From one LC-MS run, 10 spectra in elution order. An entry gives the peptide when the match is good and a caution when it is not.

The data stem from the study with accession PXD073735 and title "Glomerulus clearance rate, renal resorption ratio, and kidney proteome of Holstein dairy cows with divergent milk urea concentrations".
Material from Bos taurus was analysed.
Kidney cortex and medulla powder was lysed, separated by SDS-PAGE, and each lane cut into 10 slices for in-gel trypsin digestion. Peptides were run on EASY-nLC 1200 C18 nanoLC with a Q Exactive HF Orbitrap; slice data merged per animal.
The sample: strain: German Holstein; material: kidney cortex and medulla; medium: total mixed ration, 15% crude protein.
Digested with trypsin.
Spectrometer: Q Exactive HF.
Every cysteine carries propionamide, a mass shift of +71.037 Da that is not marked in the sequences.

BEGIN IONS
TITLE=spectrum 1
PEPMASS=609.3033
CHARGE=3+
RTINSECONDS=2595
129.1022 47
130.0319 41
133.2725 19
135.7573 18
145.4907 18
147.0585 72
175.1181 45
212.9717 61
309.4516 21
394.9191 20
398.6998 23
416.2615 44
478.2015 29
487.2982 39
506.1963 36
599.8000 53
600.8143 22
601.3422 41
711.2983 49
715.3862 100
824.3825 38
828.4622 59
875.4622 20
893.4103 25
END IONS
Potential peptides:
1) SQHSGVDICINNAGLAR 0.99
Species: Bos taurus
Peak annotations:
ion	m/z
y1	175.1181
y4	416.2615
y5	487.2982
y6	601.3422
y7	715.3862
y8	828.4622
b7	711.2983
b8	824.3825

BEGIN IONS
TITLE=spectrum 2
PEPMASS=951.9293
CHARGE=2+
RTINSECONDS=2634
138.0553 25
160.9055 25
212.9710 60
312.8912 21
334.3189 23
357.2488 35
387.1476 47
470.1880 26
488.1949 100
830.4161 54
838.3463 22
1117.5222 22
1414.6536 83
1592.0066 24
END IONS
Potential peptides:
1) TPSSDPEADATPFQEGPR isolated at M+1 0.60
Peak annotations:
ion	m/z
y7	830.4161
y10	1117.5222
y13	1414.6536
b5	488.1949
b5-H2O	470.1880

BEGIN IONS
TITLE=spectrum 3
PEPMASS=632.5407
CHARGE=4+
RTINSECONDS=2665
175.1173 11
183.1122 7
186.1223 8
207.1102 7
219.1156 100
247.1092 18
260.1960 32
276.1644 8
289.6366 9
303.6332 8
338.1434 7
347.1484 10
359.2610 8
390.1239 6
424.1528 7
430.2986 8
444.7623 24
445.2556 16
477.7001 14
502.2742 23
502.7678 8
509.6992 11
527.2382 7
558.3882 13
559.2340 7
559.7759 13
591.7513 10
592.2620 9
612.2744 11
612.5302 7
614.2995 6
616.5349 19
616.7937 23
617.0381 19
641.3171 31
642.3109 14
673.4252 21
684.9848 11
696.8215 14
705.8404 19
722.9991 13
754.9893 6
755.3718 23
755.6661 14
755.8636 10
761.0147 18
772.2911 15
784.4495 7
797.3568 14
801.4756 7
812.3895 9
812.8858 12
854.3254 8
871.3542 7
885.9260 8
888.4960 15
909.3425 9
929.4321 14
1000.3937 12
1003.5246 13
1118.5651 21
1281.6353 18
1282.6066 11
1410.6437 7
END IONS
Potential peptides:
1) M[Oxidation]VNN[Deamidated]GHSFNVEYDDSQDKAVLK 0.85
2) M[Oxidation]VN[Deamidated]NGHSFNVEYDDSQDKAVLK 0.15
Localization is not certain.
Species: Bos taurus
Peak annotations for the first candidate:
ion	m/z
y2	260.1960
y3	359.2610
y4	430.2986
y5	558.3882
y6	673.4252
y7	801.4756
y8	888.4960
y8++	444.7623
y9	1003.5246
y9++	502.2742
y10	1118.5651
y10++	559.7759
y11	1281.6353
y11++	641.3171
y12	1410.6437
y12++	705.8404
y13++	755.3718
y14++	812.3895
y15++	885.9260
y16++	929.4321
y19+++	722.9991
y20+++	761.0147
b2	247.1092
b9++	509.6992
b10++	559.2340
y7-NH3	784.4495
y12-H2O++	696.8215
b2-CH4SO	183.1122
b9-H2O	1000.3937
a2	219.1156
precursor-CH4SO++++	616.5349
internal NN[Deamidated]GH	424.1528
y14++ M+1	812.8858

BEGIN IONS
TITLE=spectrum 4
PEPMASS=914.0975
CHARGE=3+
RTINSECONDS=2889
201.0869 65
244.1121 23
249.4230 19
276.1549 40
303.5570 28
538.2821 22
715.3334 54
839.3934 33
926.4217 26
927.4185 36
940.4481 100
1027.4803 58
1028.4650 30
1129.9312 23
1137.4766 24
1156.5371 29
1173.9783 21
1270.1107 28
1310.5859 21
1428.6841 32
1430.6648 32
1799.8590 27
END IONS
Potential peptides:
1) AEAEASRPQPCVATTQTSWDYVEK isolated at M+2 0.90
Species: Bos taurus
Peak annotations:
ion	m/z
y2	276.1549
y4	538.2821
y6	839.3934
y7	926.4217
y8	1027.4803
y12	1428.6841
b2	201.0869
b7	715.3334
b9	940.4481
y7 M+1	927.4185

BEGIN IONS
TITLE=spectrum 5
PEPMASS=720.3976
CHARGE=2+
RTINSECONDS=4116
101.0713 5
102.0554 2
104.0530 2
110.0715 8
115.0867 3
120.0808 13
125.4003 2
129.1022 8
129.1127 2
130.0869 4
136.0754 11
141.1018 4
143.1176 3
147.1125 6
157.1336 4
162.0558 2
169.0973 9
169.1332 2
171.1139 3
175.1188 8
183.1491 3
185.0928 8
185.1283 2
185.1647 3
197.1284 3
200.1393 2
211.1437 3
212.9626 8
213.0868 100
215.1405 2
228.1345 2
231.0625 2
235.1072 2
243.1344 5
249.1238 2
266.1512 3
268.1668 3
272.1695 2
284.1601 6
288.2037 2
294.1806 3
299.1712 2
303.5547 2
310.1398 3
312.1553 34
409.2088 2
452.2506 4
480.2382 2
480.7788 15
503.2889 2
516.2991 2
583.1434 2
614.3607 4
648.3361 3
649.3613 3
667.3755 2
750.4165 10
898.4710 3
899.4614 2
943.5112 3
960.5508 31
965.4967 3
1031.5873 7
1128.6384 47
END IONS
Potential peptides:
1) PDVPAPLTNLQFK 0.99
Species: Bos taurus
Peak annotations:
ion	m/z
y1	147.1125
y2	294.1806
y5	649.3613
y6	750.4165
y8	960.5508
y8++	480.7788
y9	1031.5873
y9++	516.2991
y10	1128.6384
y11++	614.3607
b2	213.0868
b3	312.1553
b4	409.2088
y1-H2O	129.1022
y1-NH3	130.0869
a2	185.0928
a3	284.1601
internal PA-CO	141.1018
internal PA	169.0973
internal VP-CO	169.1332
internal PL-CO	183.1491
internal VP	197.1284
internal NL-CO	200.1393
internal PL	211.1437
internal LT	215.1405
internal NL	228.1345
internal PAP	266.1512
internal VPA	268.1668
internal PLTNLQ	667.3755
immonium Q	101.0713
immonium F	120.0808

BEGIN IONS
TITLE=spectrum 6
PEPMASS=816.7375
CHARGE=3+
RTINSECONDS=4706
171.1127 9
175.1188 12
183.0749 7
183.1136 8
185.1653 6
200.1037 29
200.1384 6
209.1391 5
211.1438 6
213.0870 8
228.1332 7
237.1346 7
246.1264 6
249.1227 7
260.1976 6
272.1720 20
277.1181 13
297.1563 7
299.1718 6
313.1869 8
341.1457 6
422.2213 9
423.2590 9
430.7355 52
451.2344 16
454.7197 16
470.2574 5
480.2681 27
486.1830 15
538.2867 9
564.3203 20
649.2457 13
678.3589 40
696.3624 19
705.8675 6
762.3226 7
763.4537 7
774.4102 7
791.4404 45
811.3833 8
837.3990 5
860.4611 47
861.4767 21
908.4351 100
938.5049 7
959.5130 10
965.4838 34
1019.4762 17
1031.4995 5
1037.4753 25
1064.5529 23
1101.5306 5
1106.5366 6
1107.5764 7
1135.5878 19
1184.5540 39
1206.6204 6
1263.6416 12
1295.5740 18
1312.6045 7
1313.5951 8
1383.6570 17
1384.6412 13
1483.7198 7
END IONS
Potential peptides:
1) HVDVLNLCVAQFEPDSADYIK isolated at M+1 0.99
Species: Bos taurus
Peak annotations:
ion	m/z
y2	260.1976
y3	423.2590
y4	538.2867
y6	696.3624
y7	811.3833
y8	908.4351
y8++	454.7197
y9	1037.4753
y10	1184.5540
y11	1312.6045
y12	1383.6570
b2	237.1346
b4	451.2344
b5	564.3203
b6	678.3589
b7	791.4404
b8	965.4838
b9	1064.5529
b10	1135.5878
b11	1263.6416
b12++	705.8675
y9-H2O	1019.4762
y11-NH3	1295.5740
b7-NH3	774.4102
a2	209.1391
internal VA	171.1127
internal AQ	200.1037
internal LN-CO	200.1384
internal PD	213.0870
internal LN	228.1332
internal FE-CO	249.1227
internal FE	277.1181
internal VAQ	299.1718
internal PDSAD	486.1830
internal PDSADY	649.2457

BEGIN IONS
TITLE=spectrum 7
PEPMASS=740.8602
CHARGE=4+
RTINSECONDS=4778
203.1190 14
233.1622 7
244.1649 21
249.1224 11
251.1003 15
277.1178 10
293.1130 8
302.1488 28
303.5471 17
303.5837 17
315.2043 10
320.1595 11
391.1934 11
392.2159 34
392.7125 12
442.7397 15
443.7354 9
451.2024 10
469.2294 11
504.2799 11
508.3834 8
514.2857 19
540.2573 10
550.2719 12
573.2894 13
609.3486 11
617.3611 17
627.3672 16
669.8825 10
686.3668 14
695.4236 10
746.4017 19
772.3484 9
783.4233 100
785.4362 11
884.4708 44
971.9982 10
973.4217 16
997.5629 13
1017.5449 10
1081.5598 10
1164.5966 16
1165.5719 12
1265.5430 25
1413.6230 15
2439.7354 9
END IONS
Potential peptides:
1) ATFMVGSYGPRPEEYEFLTPIEEAPK isolated at M+2 0.90
Species: Bos taurus
Peak annotations:
ion	m/z
y2	244.1649
y3	315.2043
y5	573.2894
y6	686.3668
y7	783.4233
y7++	392.2159
y8	884.4708
y8++	442.7397
y9	997.5629
b3	320.1595
b4	451.2024
b5	550.2719
b3-H2O	302.1488
internal TF	249.1224
internal SY	251.1003
internal EF	277.1178
internal EY	293.1130
internal PIEE	469.2294

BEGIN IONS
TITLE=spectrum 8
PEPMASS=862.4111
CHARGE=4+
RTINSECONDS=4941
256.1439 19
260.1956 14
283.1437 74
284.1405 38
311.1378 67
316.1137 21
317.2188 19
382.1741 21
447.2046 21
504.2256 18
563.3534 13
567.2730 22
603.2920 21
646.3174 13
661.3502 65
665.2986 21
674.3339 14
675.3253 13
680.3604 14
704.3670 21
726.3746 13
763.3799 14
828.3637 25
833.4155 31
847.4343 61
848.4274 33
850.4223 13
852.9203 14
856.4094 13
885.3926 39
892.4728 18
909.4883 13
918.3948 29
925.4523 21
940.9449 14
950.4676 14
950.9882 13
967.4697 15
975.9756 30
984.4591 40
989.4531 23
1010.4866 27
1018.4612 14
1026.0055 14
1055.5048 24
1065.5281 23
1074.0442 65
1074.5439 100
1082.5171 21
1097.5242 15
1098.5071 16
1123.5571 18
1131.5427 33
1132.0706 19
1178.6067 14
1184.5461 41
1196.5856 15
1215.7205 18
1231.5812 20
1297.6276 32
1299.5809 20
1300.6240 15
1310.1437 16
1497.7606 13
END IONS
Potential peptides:
1) YFAPWYGVAEDPVTGSAHTVLSSYWSEQLGK isolated at M+1 0.99
Species: Bos taurus
Peak annotations:
ion	m/z
y3	317.2188
y6	661.3502
y7	847.4343
y8	1010.4866
y9	1097.5242
y11	1297.6276
y13	1497.7606
y17++	925.4523
y18++	975.9756
y20++	1074.0442
y23++	1231.5812
b2	311.1378
b3	382.1741
b5	665.2986
b6	828.3637
b7	885.3926
b8	984.4591
b9	1055.5048
b10	1184.5461
b11	1299.5809
b21++	1131.5427
y18-NH3++	967.4697
y20-NH3++	1065.5281
y25-H2O++	1300.6240
a2	283.1437
internal PW-CO	256.1439
internal PW	284.1405
internal AED	316.1137
internal PWY	447.2046
internal PWYG	504.2256
internal PWYGV	603.2920
y20++ M+1	1074.5439

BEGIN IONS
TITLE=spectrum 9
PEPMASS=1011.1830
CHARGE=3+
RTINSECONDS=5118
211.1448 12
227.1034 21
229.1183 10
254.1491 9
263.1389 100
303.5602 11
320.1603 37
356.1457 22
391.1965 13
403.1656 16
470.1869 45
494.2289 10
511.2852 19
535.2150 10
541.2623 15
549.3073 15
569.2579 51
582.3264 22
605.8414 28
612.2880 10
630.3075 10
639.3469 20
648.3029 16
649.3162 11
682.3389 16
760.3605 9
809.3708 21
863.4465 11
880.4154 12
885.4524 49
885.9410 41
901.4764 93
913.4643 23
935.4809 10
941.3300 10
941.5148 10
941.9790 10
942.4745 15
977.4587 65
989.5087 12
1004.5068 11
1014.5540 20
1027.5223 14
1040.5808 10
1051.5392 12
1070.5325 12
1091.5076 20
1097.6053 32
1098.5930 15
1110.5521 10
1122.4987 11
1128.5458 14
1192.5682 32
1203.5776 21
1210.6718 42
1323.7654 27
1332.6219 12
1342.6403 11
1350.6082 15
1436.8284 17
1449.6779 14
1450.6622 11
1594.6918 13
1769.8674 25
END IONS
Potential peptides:
1) LGRPTLSSEVGIIICDITNPASLDEM[Oxidation]AK isolated at M+1 0.90
Species: Bos taurus
Peak annotations:
ion	m/z
y4	494.2289
y7	809.3708
y8	880.4154
y9	977.4587
y10	1091.5076
y11	1192.5682
y14	1594.6918
b9	941.5148
b10	1040.5808
b11	1097.6053
b11++	549.3073
b12	1210.6718
b12++	605.8414
b13	1323.7654
b14	1436.8284
y9-CH4SO	913.4643
internal ICD	403.1656

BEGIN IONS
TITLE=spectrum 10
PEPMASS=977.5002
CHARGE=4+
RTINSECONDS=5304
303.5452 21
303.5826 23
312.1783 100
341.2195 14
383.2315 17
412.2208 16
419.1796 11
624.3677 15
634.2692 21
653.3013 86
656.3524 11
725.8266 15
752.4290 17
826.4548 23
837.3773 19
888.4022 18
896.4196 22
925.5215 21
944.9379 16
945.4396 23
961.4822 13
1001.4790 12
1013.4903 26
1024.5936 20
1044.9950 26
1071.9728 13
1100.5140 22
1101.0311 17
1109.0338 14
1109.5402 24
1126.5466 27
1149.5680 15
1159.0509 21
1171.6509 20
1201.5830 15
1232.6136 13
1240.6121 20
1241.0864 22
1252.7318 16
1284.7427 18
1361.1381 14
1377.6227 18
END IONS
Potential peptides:
1) VLSTPSVQLVQSWYVQSLLDIM[Oxidation]EFLDKDPEDHR isolated at M+3 0.85
Species: Bos taurus
Peak annotations:
ion	m/z
y2	312.1783
y5	653.3013
y7	896.4196
y14++	888.4022
y15++	944.9379
y16++	1001.4790
y17++	1044.9950
y18++	1109.0338
b9	925.5215
b10	1024.5936
y18-NH3++	1100.5140
y19-H2O++	1149.5680
b4-H2O	383.2315
internal VQL	341.2195
internal PSVQ	412.2208
internal PSVQLV	624.3677
y15++ M+1	945.4396
y18++ M+1	1109.5402